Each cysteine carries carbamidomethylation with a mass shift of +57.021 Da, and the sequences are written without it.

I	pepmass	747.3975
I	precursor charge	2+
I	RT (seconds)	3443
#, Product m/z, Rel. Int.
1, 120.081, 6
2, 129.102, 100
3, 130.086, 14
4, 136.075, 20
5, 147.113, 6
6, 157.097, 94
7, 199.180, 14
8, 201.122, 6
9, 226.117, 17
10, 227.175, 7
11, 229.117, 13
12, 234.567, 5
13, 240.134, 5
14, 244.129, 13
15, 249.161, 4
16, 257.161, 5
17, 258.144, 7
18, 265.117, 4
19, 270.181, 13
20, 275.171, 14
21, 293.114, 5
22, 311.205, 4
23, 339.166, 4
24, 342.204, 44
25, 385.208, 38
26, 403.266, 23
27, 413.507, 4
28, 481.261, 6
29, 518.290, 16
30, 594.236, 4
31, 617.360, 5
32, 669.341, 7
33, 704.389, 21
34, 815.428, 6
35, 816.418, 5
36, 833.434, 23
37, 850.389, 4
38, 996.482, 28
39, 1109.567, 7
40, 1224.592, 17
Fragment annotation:
129.102	a1
130.086	y1-NH3
136.075	imm. Y
147.113	y1
157.097	b1
201.122	internal-LD-CO
229.117	internal-LD
244.129	internal-DK
257.161	y2-H2O
258.144	y2-NH3
265.117	internal-YE-CO
270.181	b2
275.171	y2
293.114	internal-YE
342.204	internal-LDL
385.208	b3
403.266	y3
518.290	y4
617.360	y5
669.341	y11++
704.389	y6
815.428	y7-H2O
816.418	y7-NH3
833.434	y7
996.482	y8
1109.567	y9
1224.592	y10
First choice: [Carbamyl]-LLDLYESVDKQK (almost certain, 99%)
Mods: carbamylation on the N-terminus
Elemental formula: C66H108N16O23
Monoisotopic mass: 1492.7773 Da
Bonds covered: 11 of 11
Protein's organism: Homo sapiens
Order not fixed by the main ion series: none

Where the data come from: The sample analysed here came from Homo sapiens. Sample conditions: material: lung tissue; clinical group: lung squamous cell carcinoma tumor; method: label-free LC-MS/MS, Q Exactive, basic reversed-phase fractionation; fraction: bRPLC fraction 11. The proteins had been digested by trypsin. Frag. method: HCD.